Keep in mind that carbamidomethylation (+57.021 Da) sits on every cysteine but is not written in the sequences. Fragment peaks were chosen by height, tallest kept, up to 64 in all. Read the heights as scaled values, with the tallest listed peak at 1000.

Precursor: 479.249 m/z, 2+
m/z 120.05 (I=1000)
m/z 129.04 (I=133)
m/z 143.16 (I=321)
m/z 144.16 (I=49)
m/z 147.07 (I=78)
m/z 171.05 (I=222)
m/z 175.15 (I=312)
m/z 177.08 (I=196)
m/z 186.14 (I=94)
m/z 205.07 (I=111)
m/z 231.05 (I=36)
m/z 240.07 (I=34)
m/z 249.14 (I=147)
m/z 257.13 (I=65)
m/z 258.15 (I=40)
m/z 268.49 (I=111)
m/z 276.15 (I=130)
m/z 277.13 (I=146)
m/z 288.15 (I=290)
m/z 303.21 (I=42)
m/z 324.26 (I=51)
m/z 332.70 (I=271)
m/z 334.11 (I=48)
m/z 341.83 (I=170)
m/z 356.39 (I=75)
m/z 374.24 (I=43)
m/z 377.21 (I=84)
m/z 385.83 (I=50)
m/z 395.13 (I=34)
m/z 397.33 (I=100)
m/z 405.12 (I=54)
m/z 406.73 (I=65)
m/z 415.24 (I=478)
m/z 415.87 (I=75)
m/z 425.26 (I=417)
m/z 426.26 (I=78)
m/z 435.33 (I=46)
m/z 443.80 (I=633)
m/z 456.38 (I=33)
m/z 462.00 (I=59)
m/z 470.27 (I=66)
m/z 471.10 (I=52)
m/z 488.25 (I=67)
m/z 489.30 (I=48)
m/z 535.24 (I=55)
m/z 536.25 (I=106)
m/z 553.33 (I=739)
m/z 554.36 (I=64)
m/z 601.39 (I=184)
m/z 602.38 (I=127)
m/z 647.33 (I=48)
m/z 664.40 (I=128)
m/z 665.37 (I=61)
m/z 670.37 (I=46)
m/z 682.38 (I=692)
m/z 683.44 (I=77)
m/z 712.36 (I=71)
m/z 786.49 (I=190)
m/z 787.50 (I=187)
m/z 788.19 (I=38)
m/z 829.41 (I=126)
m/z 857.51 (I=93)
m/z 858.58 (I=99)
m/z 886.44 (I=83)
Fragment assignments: 175.15 [y1+ +R]; 288.15 [y2+ +L]; 425.26 [y3+ +H]; 553.33 [y4+ +Q]; 277.13 [y4++]; 682.38 [y5+ +E]; 341.83 [y5++]; 829.41 [y6+ +F]; 415.24 [y6++]; 886.44 [y7+ +G]; 443.80 [y7++]; 129.04 [b2+ +AG]; 276.15 [b3+ +F]; 405.12 [b4+ +E]; 670.37 [b6+ +QH]; 536.25 [y4-NH3+]; 664.40 [y5-H2O+]; 332.70 [y5-H2O++]; 377.21 [a4+]; 470.27 [parent-H2O++]; 120.05 [Imm-F]; 426.26 [y3+ iso1]; 554.36 [y4+ iso1]; 683.44 [y5+ iso1]
Proposed peptides: {"AGFEQHLR": 0.99}
Modified residues: none | Calculated monoisotopic mass: 956.4828 Da | Explained intensity: 64% | Bond coverage: 7 of 7 | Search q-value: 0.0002 | Precursor neutral mass: 956.483 Da | Order not fixed by the main ion series: none

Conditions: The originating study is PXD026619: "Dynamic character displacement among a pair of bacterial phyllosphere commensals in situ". Species in the dataset: Rhizobium sp. Leaf68 and Sphingomonas sp. Leaf257. Proteins were subjected to digestion with trypsin. Mass spectrometer Orbitrap Fusion, fragmentation HCD. Fragments were measured at unit resolution, so match them within 0.5 m/z.